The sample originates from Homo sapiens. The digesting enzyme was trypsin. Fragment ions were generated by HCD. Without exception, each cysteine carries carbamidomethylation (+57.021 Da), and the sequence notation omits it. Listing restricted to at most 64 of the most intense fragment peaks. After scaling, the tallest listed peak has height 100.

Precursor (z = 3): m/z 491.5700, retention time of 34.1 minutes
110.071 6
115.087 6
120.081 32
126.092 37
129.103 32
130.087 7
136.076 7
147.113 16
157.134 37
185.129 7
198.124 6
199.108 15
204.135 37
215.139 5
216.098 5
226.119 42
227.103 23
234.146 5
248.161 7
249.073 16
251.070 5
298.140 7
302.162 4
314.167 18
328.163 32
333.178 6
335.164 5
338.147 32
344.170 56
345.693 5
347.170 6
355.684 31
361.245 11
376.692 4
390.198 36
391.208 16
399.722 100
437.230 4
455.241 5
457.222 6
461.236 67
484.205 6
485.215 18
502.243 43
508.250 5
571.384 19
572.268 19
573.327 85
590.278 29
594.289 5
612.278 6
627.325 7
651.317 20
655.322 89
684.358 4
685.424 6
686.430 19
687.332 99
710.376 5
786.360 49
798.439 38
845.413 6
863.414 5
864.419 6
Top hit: AEHFK(+42.01)MPEAGEGK
Estimated probability: 75%
Not ruled out: (+42.01)-AEHFKMPEAGEGK, probability 25%
Taxon: Homo sapiens | Measured neutral mass: 1471.688 Da
Identified fragments under the best match: immonium H = 110.071, immonium F = 120.081, immonium K(ac)-NH3 = 126.092, y(1)-H2O = 129.103, y(1)-NH3 = 130.087, y(1) = 147.113, int(PE-CO) = 199.108, y(2) = 204.135, int(PE) = 227.103, int(PEA) = 298.140, b(5)^2 = 328.163, y(3) = 333.178, y(7)-H2O^2 = 335.164, b(3) = 338.147, y(7)^2 = 344.170, y(4) = 390.198, int(HFK(+42.01)) = 455.241, a(4) = 457.222, y(5) = 461.236, int(PEAGE) = 484.205, b(4) = 485.215, y(6)-H2O = 572.268, y(6) = 590.278, a(5) = 627.325, b(5) = 655.322, y(7) = 687.332, b(6) = 786.360